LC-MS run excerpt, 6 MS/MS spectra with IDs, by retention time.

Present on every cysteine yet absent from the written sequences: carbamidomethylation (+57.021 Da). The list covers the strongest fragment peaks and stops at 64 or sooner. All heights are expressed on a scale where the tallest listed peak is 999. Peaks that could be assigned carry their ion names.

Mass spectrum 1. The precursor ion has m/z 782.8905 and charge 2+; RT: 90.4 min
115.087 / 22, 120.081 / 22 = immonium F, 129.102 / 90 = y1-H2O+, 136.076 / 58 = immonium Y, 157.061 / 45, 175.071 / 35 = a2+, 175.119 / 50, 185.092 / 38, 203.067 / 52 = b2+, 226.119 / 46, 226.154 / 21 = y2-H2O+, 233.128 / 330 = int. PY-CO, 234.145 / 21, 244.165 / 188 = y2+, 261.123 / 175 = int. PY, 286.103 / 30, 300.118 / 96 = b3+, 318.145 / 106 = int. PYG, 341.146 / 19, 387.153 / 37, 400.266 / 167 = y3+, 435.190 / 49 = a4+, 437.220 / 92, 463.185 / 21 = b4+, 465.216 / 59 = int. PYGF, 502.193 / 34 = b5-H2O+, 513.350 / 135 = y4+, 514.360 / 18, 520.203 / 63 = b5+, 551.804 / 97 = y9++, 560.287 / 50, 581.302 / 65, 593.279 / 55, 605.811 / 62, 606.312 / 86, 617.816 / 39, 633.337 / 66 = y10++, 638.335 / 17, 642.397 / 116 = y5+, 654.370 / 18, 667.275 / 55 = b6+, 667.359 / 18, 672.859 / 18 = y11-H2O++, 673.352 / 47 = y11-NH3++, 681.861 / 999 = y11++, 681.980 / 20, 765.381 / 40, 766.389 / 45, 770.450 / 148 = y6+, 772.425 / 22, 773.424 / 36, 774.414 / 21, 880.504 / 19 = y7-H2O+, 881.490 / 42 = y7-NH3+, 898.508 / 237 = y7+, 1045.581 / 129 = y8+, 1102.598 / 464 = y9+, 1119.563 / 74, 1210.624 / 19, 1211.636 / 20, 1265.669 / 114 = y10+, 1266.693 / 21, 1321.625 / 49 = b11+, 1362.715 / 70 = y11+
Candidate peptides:
1. SDPYGFQQEIRPK (confidence 99%)
PTMs: none
Backbone bonds with an ion: 10 of 12
Source protein: 1,4-alpha-glucan branching enzyme GlgB (glgB, A0A1U7J721)

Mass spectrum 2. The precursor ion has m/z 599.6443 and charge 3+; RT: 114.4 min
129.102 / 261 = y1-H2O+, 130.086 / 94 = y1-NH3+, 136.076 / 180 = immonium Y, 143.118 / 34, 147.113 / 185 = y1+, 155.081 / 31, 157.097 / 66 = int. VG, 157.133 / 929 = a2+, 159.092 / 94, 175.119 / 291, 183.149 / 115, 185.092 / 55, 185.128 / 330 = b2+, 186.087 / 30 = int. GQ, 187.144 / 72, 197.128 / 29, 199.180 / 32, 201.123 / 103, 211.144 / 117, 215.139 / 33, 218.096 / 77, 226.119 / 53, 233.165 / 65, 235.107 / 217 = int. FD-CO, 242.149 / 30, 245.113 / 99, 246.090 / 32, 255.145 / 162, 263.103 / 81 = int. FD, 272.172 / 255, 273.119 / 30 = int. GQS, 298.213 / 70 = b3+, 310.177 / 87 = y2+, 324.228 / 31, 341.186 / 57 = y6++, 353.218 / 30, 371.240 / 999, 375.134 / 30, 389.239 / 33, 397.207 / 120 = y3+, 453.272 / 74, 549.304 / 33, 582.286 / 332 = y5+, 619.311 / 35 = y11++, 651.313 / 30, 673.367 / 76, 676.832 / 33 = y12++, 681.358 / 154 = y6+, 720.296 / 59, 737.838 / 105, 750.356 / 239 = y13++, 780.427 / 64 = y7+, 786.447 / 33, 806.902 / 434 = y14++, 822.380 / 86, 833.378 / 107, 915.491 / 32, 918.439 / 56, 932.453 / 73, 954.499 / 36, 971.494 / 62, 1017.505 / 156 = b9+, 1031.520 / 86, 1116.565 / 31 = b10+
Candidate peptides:
1. AILFDRDGEVVGQSYK (confidence 99%)
PTMs: none
Backbone bonds with an ion: 10 of 15

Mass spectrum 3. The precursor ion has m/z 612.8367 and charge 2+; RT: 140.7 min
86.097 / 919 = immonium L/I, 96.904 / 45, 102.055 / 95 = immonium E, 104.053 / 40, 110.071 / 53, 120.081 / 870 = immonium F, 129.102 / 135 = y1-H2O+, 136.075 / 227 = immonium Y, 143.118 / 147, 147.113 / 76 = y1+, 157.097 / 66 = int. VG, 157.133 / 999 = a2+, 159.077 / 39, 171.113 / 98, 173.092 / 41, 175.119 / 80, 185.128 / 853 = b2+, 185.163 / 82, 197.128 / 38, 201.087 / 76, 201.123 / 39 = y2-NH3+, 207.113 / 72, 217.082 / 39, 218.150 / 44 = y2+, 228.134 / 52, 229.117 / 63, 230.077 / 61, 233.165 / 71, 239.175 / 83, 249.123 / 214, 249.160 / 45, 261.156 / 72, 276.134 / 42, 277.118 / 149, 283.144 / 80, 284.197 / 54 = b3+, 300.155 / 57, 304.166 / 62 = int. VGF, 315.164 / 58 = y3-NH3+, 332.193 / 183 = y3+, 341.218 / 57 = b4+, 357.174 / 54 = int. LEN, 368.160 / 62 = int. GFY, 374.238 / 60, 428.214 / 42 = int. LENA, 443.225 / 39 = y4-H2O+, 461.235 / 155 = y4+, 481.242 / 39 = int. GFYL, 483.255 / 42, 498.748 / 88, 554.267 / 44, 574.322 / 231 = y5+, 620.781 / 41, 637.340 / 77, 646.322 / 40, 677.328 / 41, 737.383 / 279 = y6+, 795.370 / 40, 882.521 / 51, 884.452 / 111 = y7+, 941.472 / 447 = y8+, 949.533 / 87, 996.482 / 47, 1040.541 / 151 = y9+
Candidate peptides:
1. ALVGFYLENAK (confidence 99%)
PTMs: none
Backbone bonds with an ion: 9 of 10

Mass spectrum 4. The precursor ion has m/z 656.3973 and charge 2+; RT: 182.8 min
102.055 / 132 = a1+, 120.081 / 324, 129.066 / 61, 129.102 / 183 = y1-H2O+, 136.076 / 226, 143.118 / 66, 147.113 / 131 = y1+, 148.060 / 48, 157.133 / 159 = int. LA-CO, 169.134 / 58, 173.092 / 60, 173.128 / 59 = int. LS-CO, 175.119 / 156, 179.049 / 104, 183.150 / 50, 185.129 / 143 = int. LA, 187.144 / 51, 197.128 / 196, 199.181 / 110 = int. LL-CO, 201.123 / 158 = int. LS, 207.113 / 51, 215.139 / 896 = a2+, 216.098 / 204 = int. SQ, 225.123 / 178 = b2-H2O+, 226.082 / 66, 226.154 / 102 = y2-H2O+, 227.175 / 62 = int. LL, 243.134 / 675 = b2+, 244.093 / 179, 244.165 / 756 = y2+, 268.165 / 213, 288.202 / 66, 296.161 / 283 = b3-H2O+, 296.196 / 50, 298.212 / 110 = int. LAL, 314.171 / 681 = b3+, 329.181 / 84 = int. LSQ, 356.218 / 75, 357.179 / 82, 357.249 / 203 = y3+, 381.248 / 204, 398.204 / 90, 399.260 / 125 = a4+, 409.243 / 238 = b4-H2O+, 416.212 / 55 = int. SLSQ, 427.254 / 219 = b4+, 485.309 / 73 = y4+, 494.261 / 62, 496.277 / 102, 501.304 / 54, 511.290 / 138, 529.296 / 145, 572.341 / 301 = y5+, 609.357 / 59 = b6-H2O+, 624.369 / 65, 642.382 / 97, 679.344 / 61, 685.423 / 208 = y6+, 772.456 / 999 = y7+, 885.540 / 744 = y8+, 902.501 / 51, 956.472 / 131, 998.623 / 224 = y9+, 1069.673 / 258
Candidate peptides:
1. ELALLSLSQLPK (confidence 99%)
PTMs: none
Backbone bonds with an ion: 10 of 11

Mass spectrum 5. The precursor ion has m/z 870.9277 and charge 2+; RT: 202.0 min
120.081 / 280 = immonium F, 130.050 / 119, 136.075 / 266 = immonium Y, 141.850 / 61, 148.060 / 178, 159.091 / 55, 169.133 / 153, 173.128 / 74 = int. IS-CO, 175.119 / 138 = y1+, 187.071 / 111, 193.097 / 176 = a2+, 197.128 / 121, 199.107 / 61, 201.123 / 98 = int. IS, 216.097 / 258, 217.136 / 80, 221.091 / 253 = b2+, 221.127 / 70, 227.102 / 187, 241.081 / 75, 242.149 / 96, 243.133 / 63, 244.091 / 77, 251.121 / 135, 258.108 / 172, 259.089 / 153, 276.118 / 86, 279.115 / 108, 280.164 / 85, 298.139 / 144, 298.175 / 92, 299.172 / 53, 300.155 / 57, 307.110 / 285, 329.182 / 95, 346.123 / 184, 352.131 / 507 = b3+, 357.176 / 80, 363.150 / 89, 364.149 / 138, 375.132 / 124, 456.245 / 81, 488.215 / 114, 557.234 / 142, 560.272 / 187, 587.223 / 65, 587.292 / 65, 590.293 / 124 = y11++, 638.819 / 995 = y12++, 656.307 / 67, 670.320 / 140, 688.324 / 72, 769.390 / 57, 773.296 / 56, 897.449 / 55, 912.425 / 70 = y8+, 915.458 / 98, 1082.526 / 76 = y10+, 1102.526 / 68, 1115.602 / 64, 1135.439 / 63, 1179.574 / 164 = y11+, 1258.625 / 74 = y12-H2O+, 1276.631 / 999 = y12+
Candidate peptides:
1. GYMIPPGLGFISMSDR (confidence 90%)
PTMs: none
Backbone bonds with an ion: 7 of 15

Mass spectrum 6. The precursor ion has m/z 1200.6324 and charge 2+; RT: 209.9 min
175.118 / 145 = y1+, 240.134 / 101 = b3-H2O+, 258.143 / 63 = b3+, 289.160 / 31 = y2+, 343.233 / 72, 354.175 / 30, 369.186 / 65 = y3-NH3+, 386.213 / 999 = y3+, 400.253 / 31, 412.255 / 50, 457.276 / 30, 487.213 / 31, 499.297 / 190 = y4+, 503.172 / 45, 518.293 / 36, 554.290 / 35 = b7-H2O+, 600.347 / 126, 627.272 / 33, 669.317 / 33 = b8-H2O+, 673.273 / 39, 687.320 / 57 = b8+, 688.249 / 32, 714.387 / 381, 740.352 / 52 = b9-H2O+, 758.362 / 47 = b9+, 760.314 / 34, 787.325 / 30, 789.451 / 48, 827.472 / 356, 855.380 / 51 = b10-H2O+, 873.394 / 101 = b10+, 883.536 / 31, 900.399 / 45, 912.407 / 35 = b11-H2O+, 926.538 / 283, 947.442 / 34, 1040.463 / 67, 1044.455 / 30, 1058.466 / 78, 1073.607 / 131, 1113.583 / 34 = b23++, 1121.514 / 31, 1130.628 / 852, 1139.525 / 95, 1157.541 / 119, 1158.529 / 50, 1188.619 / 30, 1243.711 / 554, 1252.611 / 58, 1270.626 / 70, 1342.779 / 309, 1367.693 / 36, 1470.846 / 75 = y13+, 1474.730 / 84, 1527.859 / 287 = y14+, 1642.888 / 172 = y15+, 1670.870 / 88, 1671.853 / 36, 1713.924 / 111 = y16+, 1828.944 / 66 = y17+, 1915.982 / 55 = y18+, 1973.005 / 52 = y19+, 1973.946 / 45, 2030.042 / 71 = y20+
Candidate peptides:
1. LSGLGGSDADGRVVGFVINSLPNR (confidence 99%)
PTMs: none
Backbone bonds with an ion: 13 of 23

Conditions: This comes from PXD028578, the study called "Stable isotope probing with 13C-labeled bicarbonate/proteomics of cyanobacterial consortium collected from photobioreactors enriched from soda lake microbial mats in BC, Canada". The sample was prepared from Phormidium sp. OSCR. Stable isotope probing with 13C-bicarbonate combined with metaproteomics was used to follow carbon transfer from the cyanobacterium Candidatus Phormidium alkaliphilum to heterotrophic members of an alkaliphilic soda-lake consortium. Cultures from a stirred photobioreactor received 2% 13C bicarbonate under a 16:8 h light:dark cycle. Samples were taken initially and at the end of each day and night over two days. Recorded for this sample: material: cell pellet; treatment: 13C-bicarbonate (2% 13C); setting: stirred photobioreactor, 16:8 h light:dark. Protein cleavage by trypsin. Acquisition: HCD on Q Exactive.